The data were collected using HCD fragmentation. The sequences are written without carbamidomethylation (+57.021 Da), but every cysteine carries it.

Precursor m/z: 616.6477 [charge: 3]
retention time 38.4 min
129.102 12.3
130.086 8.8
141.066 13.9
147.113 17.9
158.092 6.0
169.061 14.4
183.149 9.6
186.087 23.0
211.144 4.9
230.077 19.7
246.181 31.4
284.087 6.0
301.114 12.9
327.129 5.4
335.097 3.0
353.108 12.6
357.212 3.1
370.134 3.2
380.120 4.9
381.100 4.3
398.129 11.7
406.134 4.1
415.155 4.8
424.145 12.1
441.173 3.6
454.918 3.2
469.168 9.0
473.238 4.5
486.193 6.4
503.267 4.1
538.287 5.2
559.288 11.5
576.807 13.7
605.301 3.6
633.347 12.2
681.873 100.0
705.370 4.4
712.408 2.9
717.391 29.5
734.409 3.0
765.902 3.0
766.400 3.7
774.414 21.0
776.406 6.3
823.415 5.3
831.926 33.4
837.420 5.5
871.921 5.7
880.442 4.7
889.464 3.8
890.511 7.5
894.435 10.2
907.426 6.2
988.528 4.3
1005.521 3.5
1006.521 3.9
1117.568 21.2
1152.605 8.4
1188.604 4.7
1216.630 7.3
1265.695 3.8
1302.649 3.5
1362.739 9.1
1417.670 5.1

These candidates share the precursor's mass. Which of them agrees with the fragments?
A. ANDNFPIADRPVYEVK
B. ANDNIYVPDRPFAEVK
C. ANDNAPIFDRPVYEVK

C, peptide ANDNAPIFDRPVYEVK.

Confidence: secure
Labelled peaks: {"147.113": "y1", "246.181": "y2", "538.287": "y4", "734.409": "y6", "890.511": "y7", "503.267": "y8++", "1152.605": "y9", "576.807": "y9++", "1265.695": "y10", "633.347": "y10++", "1362.739": "y11", "681.873": "y11++", "717.391": "y12++", "774.414": "y13++", "831.926": "y14++", "186.087": "b2", "301.114": "b3", "415.155": "b4", "486.193": "b5", "129.102": "y1-H2O", "130.086": "y1-NH3", "357.212": "y3-H2O", "765.902": "y13-NH3++", "823.415": "y14-NH3++", "880.442": "y15-NH3++", "169.061": "b2-NH3", "284.087": "b3-NH3", "398.129": "b4-NH3", "469.168": "b5-NH3", "158.092": "a2", "183.149": "int. PI-CO", "211.144": "int. PI", "230.077": "int. ND", "473.238": "int. PIFD", "766.400": "y13-NH3++ iso1"}